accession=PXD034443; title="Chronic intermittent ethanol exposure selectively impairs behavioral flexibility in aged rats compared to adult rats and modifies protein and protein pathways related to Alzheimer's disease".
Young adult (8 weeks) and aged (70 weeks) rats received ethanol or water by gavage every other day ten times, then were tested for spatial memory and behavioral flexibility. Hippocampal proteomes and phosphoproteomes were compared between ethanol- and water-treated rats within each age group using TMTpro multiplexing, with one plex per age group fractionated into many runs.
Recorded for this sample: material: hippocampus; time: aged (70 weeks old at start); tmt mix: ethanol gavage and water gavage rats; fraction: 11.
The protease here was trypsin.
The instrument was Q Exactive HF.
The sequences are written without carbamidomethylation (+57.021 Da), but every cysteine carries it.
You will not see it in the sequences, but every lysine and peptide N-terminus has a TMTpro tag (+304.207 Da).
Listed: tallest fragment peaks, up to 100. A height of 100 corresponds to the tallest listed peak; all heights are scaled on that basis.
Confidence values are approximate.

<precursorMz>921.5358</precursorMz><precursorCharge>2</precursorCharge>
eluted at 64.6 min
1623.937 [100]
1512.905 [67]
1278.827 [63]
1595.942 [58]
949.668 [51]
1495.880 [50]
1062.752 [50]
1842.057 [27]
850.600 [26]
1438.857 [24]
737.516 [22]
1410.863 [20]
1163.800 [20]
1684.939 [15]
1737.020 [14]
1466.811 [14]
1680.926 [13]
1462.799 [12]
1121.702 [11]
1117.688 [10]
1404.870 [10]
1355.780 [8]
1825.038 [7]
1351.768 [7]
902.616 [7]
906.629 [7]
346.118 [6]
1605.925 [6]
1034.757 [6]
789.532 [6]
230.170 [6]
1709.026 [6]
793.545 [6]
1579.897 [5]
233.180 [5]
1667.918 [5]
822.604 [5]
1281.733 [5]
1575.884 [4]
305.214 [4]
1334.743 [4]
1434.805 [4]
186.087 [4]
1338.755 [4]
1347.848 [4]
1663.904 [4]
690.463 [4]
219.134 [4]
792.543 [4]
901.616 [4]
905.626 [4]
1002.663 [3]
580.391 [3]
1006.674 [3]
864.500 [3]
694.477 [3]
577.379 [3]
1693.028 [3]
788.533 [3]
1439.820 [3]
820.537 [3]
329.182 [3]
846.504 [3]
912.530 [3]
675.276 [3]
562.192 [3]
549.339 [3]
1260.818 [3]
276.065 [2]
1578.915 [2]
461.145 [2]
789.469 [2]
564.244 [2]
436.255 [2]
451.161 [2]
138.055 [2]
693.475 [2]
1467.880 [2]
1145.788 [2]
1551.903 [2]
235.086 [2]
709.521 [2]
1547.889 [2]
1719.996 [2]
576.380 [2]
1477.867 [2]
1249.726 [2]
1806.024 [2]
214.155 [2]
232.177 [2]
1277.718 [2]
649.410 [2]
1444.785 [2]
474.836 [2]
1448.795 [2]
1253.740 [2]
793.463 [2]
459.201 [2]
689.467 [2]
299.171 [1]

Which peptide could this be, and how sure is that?
KIVITDCGQLS
Confidence in the match: 99%

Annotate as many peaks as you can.
* 186.087 = internal GQ
* 219.134 = y2
* 276.065 = internal DC
* 299.171 = internal GQL
* 305.214 = tag ion
* 329.182 = y3-H2O
* 346.118 = internal CGQ
* 459.201 = internal CGQL
* 461.145 = internal DCGQ
* 564.244 = y5
* 709.521 = a1
* 737.516 = b1
* 822.604 = a2
* 850.600 = b2
* 912.530 = precursor-H2O^2
* 949.668 = b3
* 1034.757 = a4
* 1062.752 = b4
* 1145.788 = b5-H2O
* 1163.800 = b5
* 1260.818 = b6-H2O
* 1278.827 = b6
* 1410.863 = a7
* 1438.857 = b7
* 1467.880 = a8
* 1477.867 = b8-H2O
* 1495.880 = b8
* 1595.942 = a9
* 1605.925 = b9-H2O
* 1623.937 = b9
* 1709.026 = a10
* 1719.996 = b10-NH3
* 1737.020 = b10
* 1842.057 = precursor